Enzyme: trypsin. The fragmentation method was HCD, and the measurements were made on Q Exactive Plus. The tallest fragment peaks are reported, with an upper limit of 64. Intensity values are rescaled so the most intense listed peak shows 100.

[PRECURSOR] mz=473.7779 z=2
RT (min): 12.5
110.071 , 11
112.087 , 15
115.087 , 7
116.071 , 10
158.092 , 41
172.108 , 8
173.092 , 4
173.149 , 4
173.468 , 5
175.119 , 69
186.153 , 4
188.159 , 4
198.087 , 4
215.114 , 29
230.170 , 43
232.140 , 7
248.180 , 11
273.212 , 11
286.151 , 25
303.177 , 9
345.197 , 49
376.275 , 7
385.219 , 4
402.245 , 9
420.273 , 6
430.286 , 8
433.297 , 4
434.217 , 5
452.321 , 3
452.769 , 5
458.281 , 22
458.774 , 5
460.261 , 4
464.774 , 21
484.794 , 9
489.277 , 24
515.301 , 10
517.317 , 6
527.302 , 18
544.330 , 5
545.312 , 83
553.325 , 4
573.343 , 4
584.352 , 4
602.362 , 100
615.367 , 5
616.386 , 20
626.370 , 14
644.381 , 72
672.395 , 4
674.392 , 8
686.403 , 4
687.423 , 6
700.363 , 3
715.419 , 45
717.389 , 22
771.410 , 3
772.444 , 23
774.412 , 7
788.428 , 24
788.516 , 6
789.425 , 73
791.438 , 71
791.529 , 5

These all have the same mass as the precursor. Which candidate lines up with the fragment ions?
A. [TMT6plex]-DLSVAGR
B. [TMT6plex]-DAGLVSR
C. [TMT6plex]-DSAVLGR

The answer is A, [TMT6plex]-DLSVAGR.

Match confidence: firm, 99%
Identified fragments: 112.087 (immonium R-NH3), 158.092 (y1-NH3), 175.119 (y1), 215.114 (y2-NH3), 230.170 (tag ion), 232.140 (y2), 286.151 (y3-NH3), 303.177 (y3), 345.197 (b1), 385.219 (y4-NH3), 402.245 (y4), 430.286 (a2), 458.281 (b2), 464.774 (precursor-H2O++), 489.277 (y5), 517.317 (a3), 527.302 (b3-H2O), 545.312 (b3), 584.352 (y6-H2O), 602.362 (y6), 616.386 (a4), 626.370 (b4-H2O), 644.381 (b4), 687.423 (a5), 715.419 (b5), 772.444 (b6)